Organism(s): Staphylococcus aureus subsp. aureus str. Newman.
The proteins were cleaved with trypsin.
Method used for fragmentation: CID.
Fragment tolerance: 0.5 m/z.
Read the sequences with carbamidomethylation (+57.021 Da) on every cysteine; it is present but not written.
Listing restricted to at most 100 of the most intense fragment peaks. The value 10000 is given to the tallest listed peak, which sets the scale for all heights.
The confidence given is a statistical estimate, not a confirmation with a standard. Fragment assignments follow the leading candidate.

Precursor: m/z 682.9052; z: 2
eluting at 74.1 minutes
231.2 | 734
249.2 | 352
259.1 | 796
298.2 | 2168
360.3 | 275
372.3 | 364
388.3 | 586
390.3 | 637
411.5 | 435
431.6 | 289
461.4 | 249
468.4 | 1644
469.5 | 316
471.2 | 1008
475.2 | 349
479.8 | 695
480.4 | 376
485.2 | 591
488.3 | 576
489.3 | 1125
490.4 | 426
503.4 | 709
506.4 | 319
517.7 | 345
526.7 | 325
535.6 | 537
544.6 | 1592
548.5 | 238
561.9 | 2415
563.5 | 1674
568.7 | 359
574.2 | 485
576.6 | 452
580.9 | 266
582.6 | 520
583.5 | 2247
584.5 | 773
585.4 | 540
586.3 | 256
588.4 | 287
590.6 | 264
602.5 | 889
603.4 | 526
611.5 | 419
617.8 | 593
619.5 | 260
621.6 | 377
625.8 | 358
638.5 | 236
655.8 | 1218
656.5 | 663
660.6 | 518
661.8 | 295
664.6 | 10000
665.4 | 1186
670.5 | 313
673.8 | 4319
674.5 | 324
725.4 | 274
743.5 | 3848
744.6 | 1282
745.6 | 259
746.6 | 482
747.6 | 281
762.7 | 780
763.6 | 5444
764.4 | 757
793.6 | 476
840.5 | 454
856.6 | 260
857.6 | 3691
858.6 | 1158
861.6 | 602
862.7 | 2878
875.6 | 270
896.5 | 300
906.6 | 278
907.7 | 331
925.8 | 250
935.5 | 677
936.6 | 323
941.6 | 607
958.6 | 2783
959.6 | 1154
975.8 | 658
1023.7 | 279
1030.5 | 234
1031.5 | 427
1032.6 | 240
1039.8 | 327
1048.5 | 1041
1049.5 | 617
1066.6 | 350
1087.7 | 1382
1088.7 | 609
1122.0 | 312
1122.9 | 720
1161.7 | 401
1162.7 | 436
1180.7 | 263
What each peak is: 506.4 (y4), 563.5 (y5), 664.6 (y6), 763.6 (y7), 862.7 (y8), 975.8 (y9), 561.9 (y10²⁺), 390.3 (b3), 503.4 (b4), 602.5 (b5), 1180.7 (b11), 489.3 (y4-NH3), 958.6 (y9-NH3), 372.3 (b3-H2O), 673.8 (prec-H2O²⁺), 490.4 (y4-NH3 iso1), 665.4 (y6 iso1), 764.4 (y7 iso1), 959.6 (y9-NH3 iso1)
Interpretation: EIFLVVTGANK(+8)R(+10)
Assignment confidence: weak, 50%
Next best: EIFIVVTGANK(+8)R(+10) (weak, 50%)
The sequence fits with Ile and with Leu.
Measured neutral mass: 1363.796 Da